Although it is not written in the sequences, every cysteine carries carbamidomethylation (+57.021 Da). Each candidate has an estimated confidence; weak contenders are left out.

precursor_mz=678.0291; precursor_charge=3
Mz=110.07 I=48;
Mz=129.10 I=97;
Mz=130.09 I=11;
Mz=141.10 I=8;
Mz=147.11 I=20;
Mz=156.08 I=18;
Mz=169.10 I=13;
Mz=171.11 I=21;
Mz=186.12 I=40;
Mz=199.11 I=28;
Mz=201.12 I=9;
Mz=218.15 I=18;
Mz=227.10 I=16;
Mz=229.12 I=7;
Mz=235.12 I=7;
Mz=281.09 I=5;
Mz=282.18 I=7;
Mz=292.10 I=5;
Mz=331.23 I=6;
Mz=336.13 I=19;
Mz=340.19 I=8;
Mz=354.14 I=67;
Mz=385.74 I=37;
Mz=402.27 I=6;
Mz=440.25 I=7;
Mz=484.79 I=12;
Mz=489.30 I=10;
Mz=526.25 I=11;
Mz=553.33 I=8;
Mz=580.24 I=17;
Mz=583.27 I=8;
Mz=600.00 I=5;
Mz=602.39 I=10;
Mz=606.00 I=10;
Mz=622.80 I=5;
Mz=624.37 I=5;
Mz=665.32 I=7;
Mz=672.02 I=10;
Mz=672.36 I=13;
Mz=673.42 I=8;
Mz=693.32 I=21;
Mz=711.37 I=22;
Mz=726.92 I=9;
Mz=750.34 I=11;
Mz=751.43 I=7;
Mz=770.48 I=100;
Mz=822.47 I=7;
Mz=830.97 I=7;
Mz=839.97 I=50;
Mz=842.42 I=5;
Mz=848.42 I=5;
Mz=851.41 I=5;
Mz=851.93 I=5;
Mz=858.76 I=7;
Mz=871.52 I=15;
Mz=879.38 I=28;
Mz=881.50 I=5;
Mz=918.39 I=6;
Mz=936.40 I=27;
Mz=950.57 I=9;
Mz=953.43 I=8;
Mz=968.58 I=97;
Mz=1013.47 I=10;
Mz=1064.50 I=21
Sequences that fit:
#1 TDHPEIGEGKPTPALSALAK: 0.99
Modifications: none
Molecular formula: C89H146N24O30
Calculated mass: 2031.0637 Da
Mass error: +0.9 ppm
Explained intensity: 89%
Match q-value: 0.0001
Species: Homo sapiens
Order taken from the database: T1-D2, P4-E5
Peak assignments:
110.07,immonium H
129.10,y1-H2O
130.09,y1-NH3
141.10,int. PA-CO
147.11,y1
169.10,int. PA
171.11,int. IG
186.12,int. GK
199.11,int. PT
201.12,y2-NH3
218.15,y2
227.10,int. PE
235.12,int. HP
282.18,int. PAL
331.23,y3
336.13,b3-H2O
340.19,int. PEI
354.14,b3
385.74,y8++
402.27,y4
440.25,int. PALSA
484.79,y10++
489.30,y5
526.25,int. PEIGE
553.33,int. PALSAL
580.24,b5
583.27,int. PEIGEG
602.39,y6
606.00,y18+++
622.80,b12-H2O++
665.32,a6
672.02,prec-H2O+++
672.36,prec-NH3+++
673.42,y7
693.32,b6
726.92,y15++
750.34,b7
770.48,y8
830.97,y17-H2O++
839.97,y17++
842.42,b17-H2O++
871.52,y9
879.38,b8
918.39,b9-H2O
936.40,b9
950.57,y10-H2O
968.58,y10
1064.50,b10

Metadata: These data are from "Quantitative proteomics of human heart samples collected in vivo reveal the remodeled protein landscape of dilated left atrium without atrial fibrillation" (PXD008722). Species of origin: Homo sapiens. Protease: trypsin. Fragment spectra were generated by HCD and measured on Q Exactive.